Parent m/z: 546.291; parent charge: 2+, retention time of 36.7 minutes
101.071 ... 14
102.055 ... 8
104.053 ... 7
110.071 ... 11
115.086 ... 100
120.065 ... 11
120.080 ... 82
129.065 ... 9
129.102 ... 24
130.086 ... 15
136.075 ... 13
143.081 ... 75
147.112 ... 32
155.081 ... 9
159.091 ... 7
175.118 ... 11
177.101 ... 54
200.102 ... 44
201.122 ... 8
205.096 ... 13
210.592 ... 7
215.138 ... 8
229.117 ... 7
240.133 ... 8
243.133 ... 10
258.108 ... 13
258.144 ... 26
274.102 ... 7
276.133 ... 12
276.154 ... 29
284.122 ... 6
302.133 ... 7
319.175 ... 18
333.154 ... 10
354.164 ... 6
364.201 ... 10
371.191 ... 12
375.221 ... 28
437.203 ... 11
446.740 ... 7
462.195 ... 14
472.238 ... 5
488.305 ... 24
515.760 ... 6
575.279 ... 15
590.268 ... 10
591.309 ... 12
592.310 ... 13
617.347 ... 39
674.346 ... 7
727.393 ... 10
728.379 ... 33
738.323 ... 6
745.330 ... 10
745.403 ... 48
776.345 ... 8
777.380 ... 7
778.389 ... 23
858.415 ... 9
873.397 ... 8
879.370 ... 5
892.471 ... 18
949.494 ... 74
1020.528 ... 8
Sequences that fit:
1. AAGFQELVEK (prob. 0.99)
Mods: none
Formula: C49H78N12O16
Theoretical neutral mass: 1090.5659 Da
Matched intensity: 76%
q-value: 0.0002
From protein: Aspartyl aminopeptidase (LOC116295452, A0A6P8HRV8)
Precursor neutral mass: 1090.567 Da
Ions assigned:
101.071	immonium Q
102.055	immonium E
115.086	a2+
120.080	immonium F
129.065	int(AG)
129.102	y1-H2O+
130.086	y1-NH3+
143.081	b2+
147.112	y1+
177.101	int(GF-CO)
200.102	b3+
201.122	int(VE-CO)
205.096	int(GF)
215.138	int(EL-CO)
229.117	int(VE)
243.133	int(EL)
258.108	int(QE)
258.144	y2-H2O+
276.133	int(FQ)
276.154	y2+
333.154	int(GFQ)
364.201	y6-H2O++
371.191	int(QEL)
375.221	y3+
446.740	y7++
462.195	int(GFQE)
488.305	y4+
617.347	y5+
727.393	y6-H2O+
728.379	y6-NH3+
745.403	y6+
892.471	y7+
949.494	y8+
1020.528	y9+

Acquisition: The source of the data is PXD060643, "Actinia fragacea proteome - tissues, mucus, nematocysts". Derived from Actinia fragacea. Experimental condition: extract: SDT buffer protein extract, trypsin digest. The digestion used trypsin. The instrument used was Q Exactive HF.